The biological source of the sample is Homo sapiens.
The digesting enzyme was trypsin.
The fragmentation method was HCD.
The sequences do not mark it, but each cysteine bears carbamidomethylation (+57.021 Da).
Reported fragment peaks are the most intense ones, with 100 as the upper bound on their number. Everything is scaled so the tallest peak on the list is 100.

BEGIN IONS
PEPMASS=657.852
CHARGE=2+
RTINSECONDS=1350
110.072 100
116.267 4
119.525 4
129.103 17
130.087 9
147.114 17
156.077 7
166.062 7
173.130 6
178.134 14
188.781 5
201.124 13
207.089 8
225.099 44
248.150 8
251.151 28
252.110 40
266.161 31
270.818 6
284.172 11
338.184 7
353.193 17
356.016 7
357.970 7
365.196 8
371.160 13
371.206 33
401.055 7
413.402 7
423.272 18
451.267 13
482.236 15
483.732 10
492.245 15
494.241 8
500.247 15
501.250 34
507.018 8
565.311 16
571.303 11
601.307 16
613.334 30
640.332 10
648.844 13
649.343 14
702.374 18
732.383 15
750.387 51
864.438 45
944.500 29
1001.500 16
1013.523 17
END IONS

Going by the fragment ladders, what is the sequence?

Precursor at m/z 657.852 and 2+, hence neutral mass 1313.689 Da.

y ladder, read from the C-terminal end, beginning with water plus a proton (19.018):
y1 147.114: +128.096 = K
y2 284.172: +137.058 = H
y3 371.206: +87.034 = S
y4 500.247: +129.041 = E
y5 613.334: +113.087 = L/I
y6 750.387: +137.053 = H
y7 864.438: +114.051 = N
y8 1001.500: +137.062 = H
Last y ion to MH+: 313.20 = a gap, not read here

Take a proton (1.007) as the start and read the b series from the N-terminus:
b2 201.124: +200.117 = a gap that fits L/I + S, or T + V (order open)
b4 451.267: +250.143 = a gap that fits H + L/I (order open)
b5 565.311: +114.044 = N
b6 702.374: +137.063 = H
b8 944.500: +242.126 = a gap that fits E + L/I, or K + N (order open)
Mass difference, last b ion to MH+ minus H2O: 352.19 = a gap, not read here

Across the two ladders, b 201.124 to the complement of y 1001.500: 113.08 = L/I

Reading, N- to C-terminus: [200.117 Da]LHNHLESHK (unresolved stretches are given as masses). Read L as L or I.

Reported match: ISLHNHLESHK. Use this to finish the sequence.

IS accounts for the 200.117 gap (calc. 200.116).
The whole peptide comes to 1313.684 Da, against 1313.689 measured.

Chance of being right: 99%
Peak assignments: 147.114 y1 | 284.172 y2 | 371.206 y3 | 500.247 y4 | 613.334 y5 | 750.387 y6 | 864.438 y7 | 1001.500 y8 | 501.250 y8^2+ | 601.307 y10^2+ | 201.124 b2 | 451.267 b4 | 565.311 b5 | 702.374 b6 | 944.500 b8 | 129.103 y1-H2O | 130.087 y1-NH3 | 266.161 y2-H2O | 353.193 y3-H2O | 482.236 y4-H2O | 732.383 y6-H2O | 492.245 y8-H2O^2+ | 1013.523 b9-H2O | 173.130 a2 | 423.272 a4 | 648.844 precursor-H2O^2+ | 649.343 precursor-NH3^2+ | 207.089 internal-SH-H2O | 225.099 internal-SH | 251.151 internal-LH | 252.110 internal-HN | 338.184 internal-SLH | 365.196 internal-LHN | 494.241 internal-NHLE | 110.072 immonium H